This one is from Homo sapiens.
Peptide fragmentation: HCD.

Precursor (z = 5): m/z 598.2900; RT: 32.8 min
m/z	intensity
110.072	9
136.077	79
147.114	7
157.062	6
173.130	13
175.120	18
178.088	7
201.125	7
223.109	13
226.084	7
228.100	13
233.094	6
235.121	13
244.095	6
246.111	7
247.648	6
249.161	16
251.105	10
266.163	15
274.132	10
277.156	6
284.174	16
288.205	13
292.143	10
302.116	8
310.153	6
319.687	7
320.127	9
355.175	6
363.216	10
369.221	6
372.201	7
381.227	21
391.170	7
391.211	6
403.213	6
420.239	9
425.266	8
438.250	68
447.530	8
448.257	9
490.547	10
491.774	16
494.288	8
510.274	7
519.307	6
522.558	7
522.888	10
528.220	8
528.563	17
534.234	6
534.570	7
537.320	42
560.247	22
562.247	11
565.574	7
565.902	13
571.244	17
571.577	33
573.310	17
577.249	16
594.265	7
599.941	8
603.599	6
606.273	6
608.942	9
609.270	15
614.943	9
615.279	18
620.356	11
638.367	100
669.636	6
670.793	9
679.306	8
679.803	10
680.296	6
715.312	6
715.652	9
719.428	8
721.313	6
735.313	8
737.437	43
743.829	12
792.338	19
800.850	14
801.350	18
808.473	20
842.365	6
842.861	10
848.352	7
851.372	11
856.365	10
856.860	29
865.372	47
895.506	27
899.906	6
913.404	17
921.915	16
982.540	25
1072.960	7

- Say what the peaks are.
  147.114,y1
284.174,y2
381.227,y3
438.250,y4
537.320,y5
638.367,y6
319.687,y6²⁺
737.437,y7
369.221,y7²⁺
808.473,y8
895.506,y9
448.257,y9²⁺
982.540,y10
491.774,y10²⁺
573.310,y11²⁺
420.239,y12³⁺
679.306,b12²⁺
743.829,b13²⁺
800.850,b14²⁺
534.234,b14³⁺
865.372,b15²⁺
577.249,b15³⁺
921.915,b16²⁺
614.943,b16³⁺
266.163,y2-H2O
363.216,y3-H2O
620.356,y6-H2O
719.428,y7-H2O
606.273,b11-NH3²⁺
670.793,b12-NH3²⁺
735.313,b13-NH3²⁺
792.338,b14-NH3²⁺
856.365,b15-H2O²⁺
856.860,b15-NH3²⁺
913.404,b16-NH3²⁺
173.130,int(VT-CO)
201.125,int(VT)
223.109,int(YS-CO)
226.084,int(EN-H2O)
228.100,int(SSA-H2O)
233.094,int(YS-H2O)
235.121,int(PH)
244.095,int(EN)
246.111,int(SSA)
249.161,int(LY-CO)
251.105,int(YS)
277.156,int(LY)
292.143,int(GPH)
372.201,int(QSR)
391.211,int(VGPH)
110.072,imm(H)
136.077,imm(Y)
534.570,b14³⁺ 13C
615.279,b16³⁺ 13C
679.803,b12²⁺ 13C
801.350,b14²⁺ 13C

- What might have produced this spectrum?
  GPEGKQSRPC[Carbamidomethyl]MEENELYSSAVTVGPHK
Confidence in the match: 99%

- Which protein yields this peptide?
  Docking protein 2 (DOK2, O60496), residues 123 to 149.